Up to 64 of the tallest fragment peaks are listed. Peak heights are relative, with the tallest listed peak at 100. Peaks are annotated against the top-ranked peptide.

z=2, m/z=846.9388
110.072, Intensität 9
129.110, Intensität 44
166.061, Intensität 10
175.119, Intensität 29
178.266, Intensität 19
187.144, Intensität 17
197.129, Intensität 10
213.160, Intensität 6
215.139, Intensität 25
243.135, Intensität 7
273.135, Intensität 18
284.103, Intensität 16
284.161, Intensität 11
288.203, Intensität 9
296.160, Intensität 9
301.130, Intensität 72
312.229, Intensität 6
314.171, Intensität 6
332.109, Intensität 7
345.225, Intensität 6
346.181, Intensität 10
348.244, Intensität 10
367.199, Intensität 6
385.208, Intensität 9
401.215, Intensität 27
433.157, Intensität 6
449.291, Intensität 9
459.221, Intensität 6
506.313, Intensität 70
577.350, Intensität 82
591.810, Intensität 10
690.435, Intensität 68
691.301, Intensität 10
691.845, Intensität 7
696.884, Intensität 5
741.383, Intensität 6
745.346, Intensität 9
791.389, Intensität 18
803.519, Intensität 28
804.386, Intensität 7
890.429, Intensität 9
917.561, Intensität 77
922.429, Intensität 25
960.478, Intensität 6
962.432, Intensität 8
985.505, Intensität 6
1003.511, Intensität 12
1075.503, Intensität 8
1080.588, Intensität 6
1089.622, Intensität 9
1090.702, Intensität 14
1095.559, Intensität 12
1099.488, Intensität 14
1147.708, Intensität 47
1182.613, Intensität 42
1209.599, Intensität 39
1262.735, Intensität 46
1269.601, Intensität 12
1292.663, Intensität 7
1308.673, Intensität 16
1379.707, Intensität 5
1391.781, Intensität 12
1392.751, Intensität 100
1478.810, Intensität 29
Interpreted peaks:
ion	m/z
y1	175.119
y3	401.215
y7	745.346
y11	1182.613
y11(2+)	591.810
y13	1392.751
y13(2+)	696.884
b2	301.130
b12	1292.663
a2	273.135
H immonium	110.072
Likeliest peptide: YHPLPNLLAASDPER
Certainty: good
PTMs: none
Chemical formula: C76H117N21O23
Monoisotopic mass: 1691.8631 Da
Matched intensity: 25%
Bonds covered: 5 of 14
Protein: Hypothetical conserved protein (RHE_CH02137, Q2K8B5)
Residues: 92-106
Species: Rhizobium etli
Neutral mass: 1691.863 Da
Residues whose order the peaks leave open: Y1-H2, P3-L4, P5-L8, A9-D12, P13-E14

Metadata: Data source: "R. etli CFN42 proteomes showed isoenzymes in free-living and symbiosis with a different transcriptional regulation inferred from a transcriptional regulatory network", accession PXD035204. Sample source (organism): Rhizobium etli CFN 42. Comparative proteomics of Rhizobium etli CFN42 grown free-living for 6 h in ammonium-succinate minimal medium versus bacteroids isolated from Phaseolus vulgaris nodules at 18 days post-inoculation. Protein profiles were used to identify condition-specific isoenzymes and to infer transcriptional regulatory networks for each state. Sample conditions: strain: CFN42; material: free-living cells; setting: free-living culture; time: 6 h growth; medium: minimal medium with ammonium chloride and succinate. Digestion protease: trypsin. Instrument: LTQ, HCD.